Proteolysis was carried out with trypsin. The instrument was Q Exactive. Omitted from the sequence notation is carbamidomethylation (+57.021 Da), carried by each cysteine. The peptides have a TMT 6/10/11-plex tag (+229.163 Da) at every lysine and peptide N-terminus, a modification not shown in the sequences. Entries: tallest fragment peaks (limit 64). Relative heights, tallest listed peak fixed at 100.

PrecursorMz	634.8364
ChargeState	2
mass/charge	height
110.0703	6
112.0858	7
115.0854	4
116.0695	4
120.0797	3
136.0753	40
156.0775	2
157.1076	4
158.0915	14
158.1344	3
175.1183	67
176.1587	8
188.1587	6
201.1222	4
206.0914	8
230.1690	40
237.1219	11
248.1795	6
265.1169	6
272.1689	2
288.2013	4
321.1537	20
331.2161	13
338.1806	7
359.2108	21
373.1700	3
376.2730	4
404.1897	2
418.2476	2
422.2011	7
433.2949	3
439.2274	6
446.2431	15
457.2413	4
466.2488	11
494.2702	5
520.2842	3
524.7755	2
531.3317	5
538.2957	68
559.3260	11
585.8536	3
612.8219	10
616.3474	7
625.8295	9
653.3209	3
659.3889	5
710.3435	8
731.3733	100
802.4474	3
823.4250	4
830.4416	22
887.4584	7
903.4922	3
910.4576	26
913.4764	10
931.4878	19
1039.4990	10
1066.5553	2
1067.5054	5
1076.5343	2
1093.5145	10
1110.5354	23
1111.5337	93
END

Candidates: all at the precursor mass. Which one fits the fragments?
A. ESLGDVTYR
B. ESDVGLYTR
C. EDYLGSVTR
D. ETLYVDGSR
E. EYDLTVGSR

(A)

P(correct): 99%
Identified fragments: immonium R-17 (112.0858), immonium Y (136.0753), y1-18 (157.1076), y1-17 (158.0915), y1 (175.1183), internal SL (201.1222), whole tag (230.1690), internal TY-28 (237.1219), internal TY (265.1169), y2-17 (321.1537), a1 (331.2161), y2 (338.1806), b1 (359.2108), internal SLGD (373.1700), a2 (418.2476), y3-17 (422.2011), y3 (439.2274), b2 (446.2431), y4-18 (520.2842), a3 (531.3317), y4 (538.2957), b3 (559.3260), b4 (616.3474), prec-18^2 (625.8295), y5 (653.3209), y6 (710.3435), b5 (731.3733), a6 (802.4474), y7 (823.4250), b6 (830.4416), a7 (903.4922), y8 (910.4576), b7-18 (913.4764), b7 (931.4878), b8-18 (1076.5343)